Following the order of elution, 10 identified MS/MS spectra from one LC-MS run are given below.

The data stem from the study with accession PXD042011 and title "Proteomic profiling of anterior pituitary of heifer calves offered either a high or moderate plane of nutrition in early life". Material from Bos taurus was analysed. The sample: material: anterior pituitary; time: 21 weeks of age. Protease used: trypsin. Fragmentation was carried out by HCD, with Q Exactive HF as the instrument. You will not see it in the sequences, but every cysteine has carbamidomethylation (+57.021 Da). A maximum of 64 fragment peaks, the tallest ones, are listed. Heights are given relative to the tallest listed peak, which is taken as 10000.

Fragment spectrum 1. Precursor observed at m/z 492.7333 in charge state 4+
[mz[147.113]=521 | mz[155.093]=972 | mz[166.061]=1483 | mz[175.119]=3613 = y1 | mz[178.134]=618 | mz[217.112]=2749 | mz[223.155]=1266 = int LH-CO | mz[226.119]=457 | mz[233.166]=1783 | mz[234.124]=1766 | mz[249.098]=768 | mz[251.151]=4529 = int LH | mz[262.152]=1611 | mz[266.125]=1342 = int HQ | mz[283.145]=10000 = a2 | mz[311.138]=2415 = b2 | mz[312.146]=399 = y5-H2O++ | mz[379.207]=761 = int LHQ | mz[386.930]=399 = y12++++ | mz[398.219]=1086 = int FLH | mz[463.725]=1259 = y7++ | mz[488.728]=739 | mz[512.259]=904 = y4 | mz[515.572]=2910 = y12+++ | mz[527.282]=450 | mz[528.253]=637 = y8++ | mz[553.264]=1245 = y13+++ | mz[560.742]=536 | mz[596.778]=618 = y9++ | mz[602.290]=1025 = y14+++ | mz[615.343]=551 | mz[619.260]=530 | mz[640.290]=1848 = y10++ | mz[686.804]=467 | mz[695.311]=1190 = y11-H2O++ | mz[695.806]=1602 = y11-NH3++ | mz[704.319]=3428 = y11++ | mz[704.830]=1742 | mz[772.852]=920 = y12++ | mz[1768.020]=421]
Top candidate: YFLHQSHEEREHAER
Probability correct: 99%

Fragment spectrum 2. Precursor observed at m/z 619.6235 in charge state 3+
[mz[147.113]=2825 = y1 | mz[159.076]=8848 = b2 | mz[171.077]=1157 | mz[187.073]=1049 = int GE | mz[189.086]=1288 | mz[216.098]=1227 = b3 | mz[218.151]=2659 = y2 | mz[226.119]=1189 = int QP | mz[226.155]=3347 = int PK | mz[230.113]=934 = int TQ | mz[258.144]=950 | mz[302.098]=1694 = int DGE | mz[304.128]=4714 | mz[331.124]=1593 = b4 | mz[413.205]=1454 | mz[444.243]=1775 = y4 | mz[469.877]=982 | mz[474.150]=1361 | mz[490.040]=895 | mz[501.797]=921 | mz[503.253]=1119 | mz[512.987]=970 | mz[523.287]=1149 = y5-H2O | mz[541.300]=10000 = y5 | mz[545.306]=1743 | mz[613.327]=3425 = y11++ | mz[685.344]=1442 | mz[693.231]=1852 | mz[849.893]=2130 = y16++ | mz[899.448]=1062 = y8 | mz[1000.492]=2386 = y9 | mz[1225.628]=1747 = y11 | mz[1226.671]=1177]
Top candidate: SAGDGEDPKTETQPPEAK
Probability correct: 99%

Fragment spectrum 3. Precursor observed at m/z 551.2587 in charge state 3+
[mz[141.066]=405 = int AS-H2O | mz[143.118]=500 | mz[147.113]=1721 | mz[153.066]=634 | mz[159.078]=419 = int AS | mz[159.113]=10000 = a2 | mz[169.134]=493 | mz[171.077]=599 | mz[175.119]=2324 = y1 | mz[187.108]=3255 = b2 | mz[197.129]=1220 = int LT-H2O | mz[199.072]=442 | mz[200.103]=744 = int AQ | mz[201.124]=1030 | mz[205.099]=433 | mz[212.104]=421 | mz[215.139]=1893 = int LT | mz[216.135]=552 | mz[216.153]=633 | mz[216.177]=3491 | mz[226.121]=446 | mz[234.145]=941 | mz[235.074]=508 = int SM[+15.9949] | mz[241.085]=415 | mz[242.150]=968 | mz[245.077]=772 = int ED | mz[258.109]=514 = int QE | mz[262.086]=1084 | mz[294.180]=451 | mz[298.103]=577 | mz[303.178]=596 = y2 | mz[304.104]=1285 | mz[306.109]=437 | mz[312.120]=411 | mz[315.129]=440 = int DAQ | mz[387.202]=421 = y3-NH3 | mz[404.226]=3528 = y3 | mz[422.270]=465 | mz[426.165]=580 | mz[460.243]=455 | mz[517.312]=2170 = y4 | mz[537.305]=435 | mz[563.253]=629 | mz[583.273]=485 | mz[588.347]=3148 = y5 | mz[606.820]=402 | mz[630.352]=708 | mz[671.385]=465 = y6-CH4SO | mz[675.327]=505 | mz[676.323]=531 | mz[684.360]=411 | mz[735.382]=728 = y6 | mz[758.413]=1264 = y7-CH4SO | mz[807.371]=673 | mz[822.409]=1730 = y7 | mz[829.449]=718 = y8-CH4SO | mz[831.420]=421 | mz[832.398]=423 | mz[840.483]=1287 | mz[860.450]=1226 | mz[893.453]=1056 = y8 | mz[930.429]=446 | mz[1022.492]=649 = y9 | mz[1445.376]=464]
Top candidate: SVEDAQEASM[+15.9949]ALTQR
Probability correct: 99%

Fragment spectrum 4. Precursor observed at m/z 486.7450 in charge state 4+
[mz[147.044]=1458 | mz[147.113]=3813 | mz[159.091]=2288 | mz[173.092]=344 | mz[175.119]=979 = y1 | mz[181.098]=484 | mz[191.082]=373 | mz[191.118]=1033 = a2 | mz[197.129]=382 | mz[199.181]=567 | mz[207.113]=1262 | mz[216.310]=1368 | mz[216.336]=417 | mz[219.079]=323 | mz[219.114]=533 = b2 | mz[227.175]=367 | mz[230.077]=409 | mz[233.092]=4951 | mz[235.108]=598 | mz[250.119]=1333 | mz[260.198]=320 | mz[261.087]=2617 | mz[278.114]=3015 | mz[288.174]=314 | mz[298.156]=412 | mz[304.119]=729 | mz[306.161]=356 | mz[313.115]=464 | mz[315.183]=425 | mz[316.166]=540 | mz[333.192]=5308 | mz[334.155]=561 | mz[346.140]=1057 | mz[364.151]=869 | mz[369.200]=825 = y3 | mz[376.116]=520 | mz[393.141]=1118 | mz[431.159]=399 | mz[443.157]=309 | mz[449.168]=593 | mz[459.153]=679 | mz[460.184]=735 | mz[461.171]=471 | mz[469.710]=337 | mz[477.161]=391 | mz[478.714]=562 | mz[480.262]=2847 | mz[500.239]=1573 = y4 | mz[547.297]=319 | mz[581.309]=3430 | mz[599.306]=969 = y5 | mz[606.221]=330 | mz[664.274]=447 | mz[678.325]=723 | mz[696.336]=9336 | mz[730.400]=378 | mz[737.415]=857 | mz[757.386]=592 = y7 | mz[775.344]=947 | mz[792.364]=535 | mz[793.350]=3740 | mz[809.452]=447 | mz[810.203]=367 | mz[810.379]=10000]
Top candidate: FATGFSHPLTQSAVMGHR
Probability correct: 90%

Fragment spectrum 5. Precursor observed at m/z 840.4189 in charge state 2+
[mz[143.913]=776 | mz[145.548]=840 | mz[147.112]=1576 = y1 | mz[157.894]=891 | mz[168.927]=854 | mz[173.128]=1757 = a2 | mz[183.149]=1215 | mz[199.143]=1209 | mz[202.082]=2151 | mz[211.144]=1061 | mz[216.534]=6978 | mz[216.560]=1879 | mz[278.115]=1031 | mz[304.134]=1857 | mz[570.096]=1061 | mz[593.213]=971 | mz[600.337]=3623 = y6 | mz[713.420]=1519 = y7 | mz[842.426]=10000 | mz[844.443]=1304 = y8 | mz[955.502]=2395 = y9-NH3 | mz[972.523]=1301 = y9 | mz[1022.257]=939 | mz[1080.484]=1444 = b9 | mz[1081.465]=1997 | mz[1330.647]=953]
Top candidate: SLYNTEQMLPAEGVK
Probability correct: 90%

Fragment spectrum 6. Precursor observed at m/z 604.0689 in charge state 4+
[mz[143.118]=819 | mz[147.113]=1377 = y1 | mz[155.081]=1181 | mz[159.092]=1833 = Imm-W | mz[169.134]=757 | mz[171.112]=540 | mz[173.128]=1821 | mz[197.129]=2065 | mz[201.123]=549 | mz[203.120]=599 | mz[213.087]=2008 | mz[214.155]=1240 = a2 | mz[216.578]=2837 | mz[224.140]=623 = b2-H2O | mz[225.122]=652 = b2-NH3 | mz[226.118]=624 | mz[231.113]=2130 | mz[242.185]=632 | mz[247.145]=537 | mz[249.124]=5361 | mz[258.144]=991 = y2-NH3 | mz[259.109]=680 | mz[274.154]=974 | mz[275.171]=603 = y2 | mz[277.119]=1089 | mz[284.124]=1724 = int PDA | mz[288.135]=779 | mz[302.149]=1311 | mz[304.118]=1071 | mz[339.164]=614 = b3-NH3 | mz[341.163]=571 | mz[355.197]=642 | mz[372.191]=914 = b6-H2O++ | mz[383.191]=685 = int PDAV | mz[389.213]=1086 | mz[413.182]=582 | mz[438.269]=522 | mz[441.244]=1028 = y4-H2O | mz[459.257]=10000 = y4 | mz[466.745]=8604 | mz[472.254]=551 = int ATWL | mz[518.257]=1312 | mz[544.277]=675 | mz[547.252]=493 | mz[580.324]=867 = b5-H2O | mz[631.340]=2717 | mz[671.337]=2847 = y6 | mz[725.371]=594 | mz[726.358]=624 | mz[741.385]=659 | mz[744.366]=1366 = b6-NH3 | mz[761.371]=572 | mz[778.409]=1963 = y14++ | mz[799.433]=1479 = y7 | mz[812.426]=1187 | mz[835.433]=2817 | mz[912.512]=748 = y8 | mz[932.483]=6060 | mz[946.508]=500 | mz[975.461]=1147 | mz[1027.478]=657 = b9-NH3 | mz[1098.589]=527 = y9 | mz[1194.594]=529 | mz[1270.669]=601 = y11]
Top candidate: QLNNKYPDAVATWLKPDPSQK
Probability correct: 90%
Further peaks fit a co-eluting peptide: EFPGFLENQK, charge 2, m/z 604.80; its peaks: b2 277.119, y3 389.213, y4 518.257, y5 631.340, y7 835.433, y8 932.483

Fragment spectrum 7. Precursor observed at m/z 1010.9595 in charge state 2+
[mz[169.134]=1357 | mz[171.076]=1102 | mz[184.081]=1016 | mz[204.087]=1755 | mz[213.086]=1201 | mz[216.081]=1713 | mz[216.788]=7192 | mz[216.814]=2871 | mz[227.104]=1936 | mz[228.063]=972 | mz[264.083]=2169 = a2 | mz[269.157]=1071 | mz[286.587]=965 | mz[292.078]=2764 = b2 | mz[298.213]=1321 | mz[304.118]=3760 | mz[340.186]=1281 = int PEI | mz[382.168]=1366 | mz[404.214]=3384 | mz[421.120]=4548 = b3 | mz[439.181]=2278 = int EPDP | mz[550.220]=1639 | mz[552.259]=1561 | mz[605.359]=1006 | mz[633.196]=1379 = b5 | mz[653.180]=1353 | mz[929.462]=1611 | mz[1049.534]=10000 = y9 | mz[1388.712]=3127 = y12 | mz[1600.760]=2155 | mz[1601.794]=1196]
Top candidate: CMEPDPEIPSTFNSLQR
Probability correct: 90%

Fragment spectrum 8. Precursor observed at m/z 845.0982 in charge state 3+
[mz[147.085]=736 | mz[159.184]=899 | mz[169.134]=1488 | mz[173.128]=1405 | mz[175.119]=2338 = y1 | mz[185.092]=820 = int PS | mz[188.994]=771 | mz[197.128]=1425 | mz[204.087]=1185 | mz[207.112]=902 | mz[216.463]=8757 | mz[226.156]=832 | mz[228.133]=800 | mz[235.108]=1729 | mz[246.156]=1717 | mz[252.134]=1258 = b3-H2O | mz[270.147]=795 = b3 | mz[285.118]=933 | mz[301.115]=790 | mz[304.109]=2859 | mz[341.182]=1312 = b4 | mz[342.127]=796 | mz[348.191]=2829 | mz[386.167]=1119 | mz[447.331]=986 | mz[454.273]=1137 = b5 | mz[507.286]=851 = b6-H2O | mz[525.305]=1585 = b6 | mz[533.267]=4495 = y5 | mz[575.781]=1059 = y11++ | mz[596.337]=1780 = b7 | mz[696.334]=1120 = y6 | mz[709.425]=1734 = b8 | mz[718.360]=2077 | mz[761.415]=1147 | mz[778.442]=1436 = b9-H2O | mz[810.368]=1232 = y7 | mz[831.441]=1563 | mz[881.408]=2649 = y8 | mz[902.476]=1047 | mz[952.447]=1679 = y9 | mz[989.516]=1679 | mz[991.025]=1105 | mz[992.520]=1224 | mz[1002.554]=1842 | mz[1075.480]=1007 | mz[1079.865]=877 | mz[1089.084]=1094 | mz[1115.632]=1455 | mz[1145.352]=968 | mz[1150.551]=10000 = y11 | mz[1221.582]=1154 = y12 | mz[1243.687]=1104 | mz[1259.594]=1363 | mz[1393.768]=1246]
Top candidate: TPAALAALSLTGSGTAPTAANYPSSSR
Probability correct: 99%

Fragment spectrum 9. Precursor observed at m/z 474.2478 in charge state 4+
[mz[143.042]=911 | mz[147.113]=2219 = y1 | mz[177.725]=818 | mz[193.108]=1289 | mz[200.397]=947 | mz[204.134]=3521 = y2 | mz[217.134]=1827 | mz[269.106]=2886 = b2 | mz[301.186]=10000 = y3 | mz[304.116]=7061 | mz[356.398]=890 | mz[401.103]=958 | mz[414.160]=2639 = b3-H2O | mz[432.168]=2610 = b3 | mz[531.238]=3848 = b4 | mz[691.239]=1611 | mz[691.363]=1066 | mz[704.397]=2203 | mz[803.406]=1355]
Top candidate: HMYVFGDFRDVLIPGK
Probability correct: 90%

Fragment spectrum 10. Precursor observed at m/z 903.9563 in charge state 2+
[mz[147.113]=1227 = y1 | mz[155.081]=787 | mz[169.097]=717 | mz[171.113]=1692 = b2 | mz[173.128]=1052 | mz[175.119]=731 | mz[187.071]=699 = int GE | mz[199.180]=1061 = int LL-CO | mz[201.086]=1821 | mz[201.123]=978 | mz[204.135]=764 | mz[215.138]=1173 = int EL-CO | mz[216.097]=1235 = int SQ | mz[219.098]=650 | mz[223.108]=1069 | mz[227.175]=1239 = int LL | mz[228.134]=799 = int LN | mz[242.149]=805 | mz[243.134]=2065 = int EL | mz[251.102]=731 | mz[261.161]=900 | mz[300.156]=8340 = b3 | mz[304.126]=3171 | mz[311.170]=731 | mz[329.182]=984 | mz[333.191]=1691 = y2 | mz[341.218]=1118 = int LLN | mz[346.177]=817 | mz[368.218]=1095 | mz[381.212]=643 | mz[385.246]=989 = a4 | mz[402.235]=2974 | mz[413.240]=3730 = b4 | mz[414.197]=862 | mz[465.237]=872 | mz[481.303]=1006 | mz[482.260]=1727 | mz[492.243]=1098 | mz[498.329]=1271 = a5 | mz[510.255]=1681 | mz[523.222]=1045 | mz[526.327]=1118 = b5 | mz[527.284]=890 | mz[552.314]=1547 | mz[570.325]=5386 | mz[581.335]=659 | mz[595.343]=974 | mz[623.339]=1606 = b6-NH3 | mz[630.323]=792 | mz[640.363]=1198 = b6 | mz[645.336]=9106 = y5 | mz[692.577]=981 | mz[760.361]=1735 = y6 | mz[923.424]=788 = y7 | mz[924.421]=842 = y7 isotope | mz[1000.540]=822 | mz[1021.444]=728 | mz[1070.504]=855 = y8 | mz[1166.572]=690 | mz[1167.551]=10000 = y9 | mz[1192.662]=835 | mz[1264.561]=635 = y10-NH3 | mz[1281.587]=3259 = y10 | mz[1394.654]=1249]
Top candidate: LGELLNPFYDPSQWK
Probability correct: 99%